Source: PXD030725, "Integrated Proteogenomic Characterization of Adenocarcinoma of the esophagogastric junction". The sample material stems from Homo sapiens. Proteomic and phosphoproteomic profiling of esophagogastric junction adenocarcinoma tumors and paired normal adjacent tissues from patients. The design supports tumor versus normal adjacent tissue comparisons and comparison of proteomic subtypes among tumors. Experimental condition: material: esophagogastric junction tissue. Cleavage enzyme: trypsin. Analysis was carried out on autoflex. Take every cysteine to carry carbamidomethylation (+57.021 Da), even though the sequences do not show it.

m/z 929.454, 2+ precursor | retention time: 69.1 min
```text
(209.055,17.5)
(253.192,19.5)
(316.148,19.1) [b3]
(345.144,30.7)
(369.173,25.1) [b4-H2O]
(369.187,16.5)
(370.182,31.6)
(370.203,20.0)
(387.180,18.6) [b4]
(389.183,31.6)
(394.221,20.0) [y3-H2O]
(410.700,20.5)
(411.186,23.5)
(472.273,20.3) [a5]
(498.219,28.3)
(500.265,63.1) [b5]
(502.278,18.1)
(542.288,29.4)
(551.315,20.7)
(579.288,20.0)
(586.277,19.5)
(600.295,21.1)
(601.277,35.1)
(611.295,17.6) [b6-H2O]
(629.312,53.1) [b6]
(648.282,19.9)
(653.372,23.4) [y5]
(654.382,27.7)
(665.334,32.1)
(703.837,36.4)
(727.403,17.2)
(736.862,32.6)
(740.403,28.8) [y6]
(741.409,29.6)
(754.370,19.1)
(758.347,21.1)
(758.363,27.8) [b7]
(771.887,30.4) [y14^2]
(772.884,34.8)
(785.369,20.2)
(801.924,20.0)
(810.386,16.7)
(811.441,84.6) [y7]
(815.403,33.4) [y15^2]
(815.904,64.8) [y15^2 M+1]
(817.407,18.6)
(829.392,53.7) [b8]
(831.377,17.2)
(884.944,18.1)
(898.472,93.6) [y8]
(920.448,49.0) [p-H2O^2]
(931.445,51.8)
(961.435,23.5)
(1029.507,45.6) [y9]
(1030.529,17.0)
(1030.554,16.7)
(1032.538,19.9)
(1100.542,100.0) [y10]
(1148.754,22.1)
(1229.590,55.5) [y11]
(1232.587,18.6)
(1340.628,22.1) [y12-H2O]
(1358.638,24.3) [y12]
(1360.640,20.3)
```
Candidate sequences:
1) DISAIEEAMSASLQQHK (prob. 0.99)
Chemical formula: C77H128N22O29S
Share of listed intensity explained: 50%
Cleavages seen: 11 of 16
Protein's organism: Homo sapiens
Measured neutral mass: 1856.893 Da
Order taken from the database: D1-I2, L13-K17